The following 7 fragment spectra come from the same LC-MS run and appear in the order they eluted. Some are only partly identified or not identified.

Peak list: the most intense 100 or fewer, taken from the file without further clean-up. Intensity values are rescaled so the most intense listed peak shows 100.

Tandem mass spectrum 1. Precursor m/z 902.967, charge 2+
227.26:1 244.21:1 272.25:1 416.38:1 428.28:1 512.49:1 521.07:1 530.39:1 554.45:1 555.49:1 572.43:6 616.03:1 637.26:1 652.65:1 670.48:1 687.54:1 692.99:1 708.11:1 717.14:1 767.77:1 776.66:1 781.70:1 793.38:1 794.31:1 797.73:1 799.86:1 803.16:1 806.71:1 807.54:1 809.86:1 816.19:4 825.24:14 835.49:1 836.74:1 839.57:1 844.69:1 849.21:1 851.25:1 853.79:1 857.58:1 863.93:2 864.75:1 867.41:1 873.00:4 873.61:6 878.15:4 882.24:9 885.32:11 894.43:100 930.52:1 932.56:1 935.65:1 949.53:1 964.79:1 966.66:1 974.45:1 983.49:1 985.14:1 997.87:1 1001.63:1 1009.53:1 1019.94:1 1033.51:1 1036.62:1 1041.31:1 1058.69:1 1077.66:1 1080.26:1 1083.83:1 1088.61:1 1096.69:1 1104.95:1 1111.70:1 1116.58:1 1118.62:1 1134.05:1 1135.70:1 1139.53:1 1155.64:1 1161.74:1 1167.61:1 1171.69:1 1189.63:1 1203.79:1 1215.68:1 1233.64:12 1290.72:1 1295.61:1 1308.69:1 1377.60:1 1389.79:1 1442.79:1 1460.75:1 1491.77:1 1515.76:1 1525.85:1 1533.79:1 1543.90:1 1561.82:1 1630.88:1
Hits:
1. SRTASLTSAGSVDGSRPR (0.60)
2. something unlisted (0.40)
Fragment matches:
y5: 572.43
y8 +SVD: 873.61
b13: 1233.64
b17(2+): 816.19
parent-H2O(2+): 894.43

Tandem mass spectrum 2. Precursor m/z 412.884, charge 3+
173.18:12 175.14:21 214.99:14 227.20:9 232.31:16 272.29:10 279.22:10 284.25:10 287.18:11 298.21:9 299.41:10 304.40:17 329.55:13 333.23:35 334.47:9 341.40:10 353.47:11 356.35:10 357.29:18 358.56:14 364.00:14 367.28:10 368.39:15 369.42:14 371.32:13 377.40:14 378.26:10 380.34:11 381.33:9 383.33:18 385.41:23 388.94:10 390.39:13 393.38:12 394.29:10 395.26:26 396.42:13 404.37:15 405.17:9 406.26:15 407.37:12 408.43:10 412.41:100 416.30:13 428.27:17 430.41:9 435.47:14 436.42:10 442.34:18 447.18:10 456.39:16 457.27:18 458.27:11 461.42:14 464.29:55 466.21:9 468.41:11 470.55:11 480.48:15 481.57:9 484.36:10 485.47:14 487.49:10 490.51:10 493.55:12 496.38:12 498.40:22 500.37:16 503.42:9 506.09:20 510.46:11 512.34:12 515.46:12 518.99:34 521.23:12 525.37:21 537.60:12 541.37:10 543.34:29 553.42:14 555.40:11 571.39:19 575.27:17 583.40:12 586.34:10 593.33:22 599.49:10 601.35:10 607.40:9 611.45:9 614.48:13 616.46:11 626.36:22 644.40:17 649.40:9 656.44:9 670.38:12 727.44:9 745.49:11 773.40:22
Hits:
1. LRSVSTEMTGR (0.99)
Cleavages seen: 9 of 10
Fragment matches:
y1 +R: 175.14
y3 +TG: 333.23
y4 +M: 464.29
y5 +E: 593.33
y9(2+): 484.36
b3 +LRS: 357.29
b4 +V: 456.39
b5 +S: 543.34
b5(2+): 272.29
b6 +T: 644.40
b7 +E: 773.40
b9(2+) +MT: 503.42

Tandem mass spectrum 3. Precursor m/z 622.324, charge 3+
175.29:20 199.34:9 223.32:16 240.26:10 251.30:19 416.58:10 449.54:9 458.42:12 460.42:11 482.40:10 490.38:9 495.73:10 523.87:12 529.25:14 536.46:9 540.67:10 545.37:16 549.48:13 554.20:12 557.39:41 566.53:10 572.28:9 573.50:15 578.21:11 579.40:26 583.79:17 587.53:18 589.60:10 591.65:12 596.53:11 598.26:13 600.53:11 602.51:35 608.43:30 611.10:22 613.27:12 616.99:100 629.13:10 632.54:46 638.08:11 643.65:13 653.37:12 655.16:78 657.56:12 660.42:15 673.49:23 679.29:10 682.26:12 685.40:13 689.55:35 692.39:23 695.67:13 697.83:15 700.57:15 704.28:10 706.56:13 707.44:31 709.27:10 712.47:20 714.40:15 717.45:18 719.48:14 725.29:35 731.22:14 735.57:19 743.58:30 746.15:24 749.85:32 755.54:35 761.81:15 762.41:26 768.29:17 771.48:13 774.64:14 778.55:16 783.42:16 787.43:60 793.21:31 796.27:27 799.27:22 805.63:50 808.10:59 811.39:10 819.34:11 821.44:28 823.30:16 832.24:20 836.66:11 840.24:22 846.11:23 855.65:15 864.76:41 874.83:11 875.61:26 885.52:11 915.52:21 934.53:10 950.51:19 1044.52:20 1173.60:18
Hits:
1. HLEAQLEEKNQELQR (0.99)
Cleavages seen: 12 of 14
Fragment matches:
y4: 545.37
y5 +Q: 673.49
y6 +N: 787.43
y7 +K: 915.52
y7(2+): 458.42
y8 +E: 1044.52
y9 +E: 1173.60
y9(2+): 587.53
y12(2+) +AQL: 743.58
y13(2+) +E: 808.10
y14(2+) +L: 864.76
b5: 579.40
b6 +L: 692.39
b7 +E: 821.44
b8 +E: 950.51
b12(2+): 725.29
b14(2+) +LQ: 846.11

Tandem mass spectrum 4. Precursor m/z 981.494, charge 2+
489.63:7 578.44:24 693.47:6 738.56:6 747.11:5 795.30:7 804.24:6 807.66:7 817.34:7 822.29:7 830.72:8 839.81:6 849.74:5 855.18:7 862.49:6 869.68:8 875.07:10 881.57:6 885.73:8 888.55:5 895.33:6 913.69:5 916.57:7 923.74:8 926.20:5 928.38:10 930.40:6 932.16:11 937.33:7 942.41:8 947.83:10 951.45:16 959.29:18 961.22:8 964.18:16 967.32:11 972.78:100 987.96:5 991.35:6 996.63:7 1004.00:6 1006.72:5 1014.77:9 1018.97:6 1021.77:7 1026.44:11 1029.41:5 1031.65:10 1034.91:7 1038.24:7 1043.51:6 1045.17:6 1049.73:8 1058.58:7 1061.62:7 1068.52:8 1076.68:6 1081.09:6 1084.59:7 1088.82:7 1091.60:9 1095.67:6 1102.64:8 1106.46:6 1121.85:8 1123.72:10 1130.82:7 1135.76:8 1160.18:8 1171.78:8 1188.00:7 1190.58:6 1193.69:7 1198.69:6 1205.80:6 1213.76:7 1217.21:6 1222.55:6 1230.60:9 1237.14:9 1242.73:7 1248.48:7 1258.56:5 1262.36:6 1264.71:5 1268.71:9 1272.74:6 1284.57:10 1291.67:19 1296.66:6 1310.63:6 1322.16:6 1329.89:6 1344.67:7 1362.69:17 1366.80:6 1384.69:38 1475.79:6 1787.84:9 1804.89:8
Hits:
1. VNAANIATNDERDKFAGR (0.99)
Cleavages seen: 6 of 17
Fragment matches:
y5: 578.44
y6 +D: 693.47
y16(2+): 875.07
y17(2+) +N: 932.16
b9: 869.68
b13: 1384.69
b17: 1787.84
y10-NH3: 1190.58
y11-NH3: 1291.67
y12-NH3: 1362.69
y13-NH3: 1475.79
b11-H2O: 1095.67
b13-H2O: 1366.80
b15(2+) or y15-H2O(2+): 830.72
parent-H2O(2+): 972.78

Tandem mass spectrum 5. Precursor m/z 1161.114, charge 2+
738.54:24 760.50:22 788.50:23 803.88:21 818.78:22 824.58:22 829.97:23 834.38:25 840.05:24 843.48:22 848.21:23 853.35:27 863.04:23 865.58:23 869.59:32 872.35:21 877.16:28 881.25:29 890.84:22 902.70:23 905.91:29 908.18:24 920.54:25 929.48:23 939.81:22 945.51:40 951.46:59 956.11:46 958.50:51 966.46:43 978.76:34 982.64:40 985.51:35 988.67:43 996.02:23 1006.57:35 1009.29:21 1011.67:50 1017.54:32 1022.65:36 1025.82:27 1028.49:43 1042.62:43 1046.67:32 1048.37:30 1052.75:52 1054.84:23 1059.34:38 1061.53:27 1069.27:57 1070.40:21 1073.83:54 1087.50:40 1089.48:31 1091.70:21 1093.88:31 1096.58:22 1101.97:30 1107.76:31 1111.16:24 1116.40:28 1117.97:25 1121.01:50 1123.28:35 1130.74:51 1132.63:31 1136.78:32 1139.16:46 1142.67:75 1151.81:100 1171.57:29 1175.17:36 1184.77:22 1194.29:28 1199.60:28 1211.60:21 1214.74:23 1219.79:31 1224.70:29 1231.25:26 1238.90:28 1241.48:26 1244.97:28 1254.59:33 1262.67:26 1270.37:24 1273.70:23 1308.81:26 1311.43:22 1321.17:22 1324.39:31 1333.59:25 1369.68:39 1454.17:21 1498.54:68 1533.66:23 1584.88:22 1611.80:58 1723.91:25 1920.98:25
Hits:
1. AIDTPVIIEDSDAKDNIAKHR (0.99)
Cleavages seen: 11 of 20
Fragment matches:
y6: 738.54
y7 +D: 853.35
y9 +AK: 1052.75
y11 +SD: 1254.59
y12 +D: 1369.68
y13 +E: 1498.54
y14 +I: 1611.80
y15(2+) +I: 863.04
y17 +PV: 1920.98
y18(2+) +T: 1011.67
y19(2+) +D: 1069.27
parent-H2O(2+): 1151.81

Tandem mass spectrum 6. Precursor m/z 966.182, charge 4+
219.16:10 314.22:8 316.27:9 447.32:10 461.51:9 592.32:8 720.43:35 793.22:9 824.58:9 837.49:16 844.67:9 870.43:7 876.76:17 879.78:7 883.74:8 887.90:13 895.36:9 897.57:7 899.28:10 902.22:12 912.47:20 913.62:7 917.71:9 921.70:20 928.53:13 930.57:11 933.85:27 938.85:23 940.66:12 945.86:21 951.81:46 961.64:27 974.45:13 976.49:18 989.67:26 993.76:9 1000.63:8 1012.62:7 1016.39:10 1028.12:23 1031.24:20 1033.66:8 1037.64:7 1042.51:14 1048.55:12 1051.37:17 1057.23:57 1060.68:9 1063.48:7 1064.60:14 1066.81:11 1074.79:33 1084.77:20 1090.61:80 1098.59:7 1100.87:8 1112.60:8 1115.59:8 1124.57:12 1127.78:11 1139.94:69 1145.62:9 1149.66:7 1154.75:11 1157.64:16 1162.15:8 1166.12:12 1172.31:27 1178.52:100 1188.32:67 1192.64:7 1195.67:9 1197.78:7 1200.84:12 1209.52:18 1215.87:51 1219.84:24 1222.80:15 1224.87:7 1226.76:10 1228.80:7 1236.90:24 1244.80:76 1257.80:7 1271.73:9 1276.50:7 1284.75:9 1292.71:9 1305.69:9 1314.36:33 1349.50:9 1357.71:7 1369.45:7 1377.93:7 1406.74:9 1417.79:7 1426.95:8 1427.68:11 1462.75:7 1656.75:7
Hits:
1. MSLDFTSDNPQHNGGISNATTPKRTGAPMDQPC(cam)C(cam)R (0.99)
Cleavages seen: 14 of 34
Fragment matches:
y4: 592.32
y5 +Q: 720.43
y8 +PMD: 1063.48
y11 +TGA: 1292.71
y14(2+) +PKR: 837.49
y15(2+) +T: 887.90
y17(2+) +AT: 974.45
y18(2+) +N: 1031.24
y19(2+) +S: 1074.79
y22(2+) +GGI: 1188.32
y25(2+) +QHN: 1377.93
b2 +MS: 219.16
b4 +LD: 447.32
b8: 897.57
y14-NH3: 1656.75
b3-H2O: 314.22
y30(3+) or b10-H2O: 1090.61

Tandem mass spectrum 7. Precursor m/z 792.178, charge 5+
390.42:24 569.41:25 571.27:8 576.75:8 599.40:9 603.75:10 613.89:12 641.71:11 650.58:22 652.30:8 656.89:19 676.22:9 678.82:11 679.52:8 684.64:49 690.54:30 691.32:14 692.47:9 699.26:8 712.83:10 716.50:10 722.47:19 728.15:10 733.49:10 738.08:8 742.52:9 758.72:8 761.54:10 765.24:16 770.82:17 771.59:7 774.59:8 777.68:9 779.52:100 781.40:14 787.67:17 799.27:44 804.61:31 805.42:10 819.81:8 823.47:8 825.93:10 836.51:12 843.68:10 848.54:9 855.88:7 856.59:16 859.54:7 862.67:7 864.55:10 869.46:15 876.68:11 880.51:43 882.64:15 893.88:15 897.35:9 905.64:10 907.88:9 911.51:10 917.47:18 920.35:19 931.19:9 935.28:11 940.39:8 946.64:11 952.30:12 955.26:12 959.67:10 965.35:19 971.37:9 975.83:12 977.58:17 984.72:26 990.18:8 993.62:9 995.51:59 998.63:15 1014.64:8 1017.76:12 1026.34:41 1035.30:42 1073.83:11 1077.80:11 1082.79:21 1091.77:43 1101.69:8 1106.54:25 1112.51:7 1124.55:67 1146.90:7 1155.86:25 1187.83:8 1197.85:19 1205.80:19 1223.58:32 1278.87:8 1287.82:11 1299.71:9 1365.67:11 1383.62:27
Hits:
1. TVHTQKSASC(cam)KAPSINQETIQTYC(cam)VEDTPIC(cam)FSR (0.99)
Cleavages seen: 16 of 33
Fragment matches:
y4: 569.41
y6 +PI: 779.52
y6(2+): 390.42
y7 +T: 880.51
y8 +D: 995.51
y9 +E: 1124.55
y10 +V: 1223.58
y11 +C(cam): 1383.62
b12: 1299.71
b12(2+): 650.58
b14(2+) +PS: 742.52
b15(2+) +I: 799.27
b16(2+) +N: 855.88
b18(2+) +QE: 984.72
b19(2+) +T: 1035.30
b19(3+): 690.54
b20(2+) +I: 1091.77
b21(2+) +Q: 1155.86
b22(3+) +T: 804.61
b23(2+) +Y: 1287.82
y9-H2O: 1106.54
b8-NH3: 836.51
b23-H2O(2+): 1278.87

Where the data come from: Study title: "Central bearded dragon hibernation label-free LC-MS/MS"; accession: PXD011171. The origin of the sample is Pogona vitticeps. Peptides were produced with trypsin as the protease. For these measurements the instrument was Orbitrap Fusion Lumos. Fragment m/z values are accurate only to about 0.5.